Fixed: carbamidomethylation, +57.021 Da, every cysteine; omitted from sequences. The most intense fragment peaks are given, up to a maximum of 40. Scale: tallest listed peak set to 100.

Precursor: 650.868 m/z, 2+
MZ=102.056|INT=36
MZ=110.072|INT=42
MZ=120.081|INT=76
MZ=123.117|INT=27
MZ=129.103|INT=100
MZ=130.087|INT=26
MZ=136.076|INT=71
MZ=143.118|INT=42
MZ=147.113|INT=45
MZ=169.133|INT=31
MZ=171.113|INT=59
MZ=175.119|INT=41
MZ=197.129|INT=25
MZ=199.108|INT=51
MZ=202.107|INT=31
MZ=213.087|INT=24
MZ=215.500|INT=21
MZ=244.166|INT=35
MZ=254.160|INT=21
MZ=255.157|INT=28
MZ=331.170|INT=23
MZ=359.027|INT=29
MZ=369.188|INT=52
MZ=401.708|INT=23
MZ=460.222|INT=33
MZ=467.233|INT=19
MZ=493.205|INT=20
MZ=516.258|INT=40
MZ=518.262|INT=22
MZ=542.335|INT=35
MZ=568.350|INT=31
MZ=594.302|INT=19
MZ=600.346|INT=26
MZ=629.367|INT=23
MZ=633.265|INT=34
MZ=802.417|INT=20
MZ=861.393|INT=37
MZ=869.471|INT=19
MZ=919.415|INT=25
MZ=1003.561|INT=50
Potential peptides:
1. TPVGGFLSPGVAAK: very likely, 90%
PTMs: none
Explained intensity: 35%
Cleavages seen: 6 of 13
Residues the ladder does not order: G4-L7, P9-A13
Interpreted peaks:
* 147.113 = y1+
* 542.335 = y6+
* 629.367 = y7+
* 1003.561 = y11+
* 600.346 = y13++
* 199.108 = b2+
* 129.103 = y1-H2O+
* 130.087 = y1-NH3+
* 171.113 = a2+
* 120.081 = immonium F

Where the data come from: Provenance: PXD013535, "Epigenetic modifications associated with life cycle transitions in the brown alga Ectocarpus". The sample comes from Ectocarpus siliculosus. Recorded for this sample: strain: Ec32; material: histones from isolated nuclei; extract: acid-extracted histones, SDS-PAGE gel band, protease digest. Proteolysis was carried out with trypsin. Run on Q Exactive HF-X, fragmented with HCD.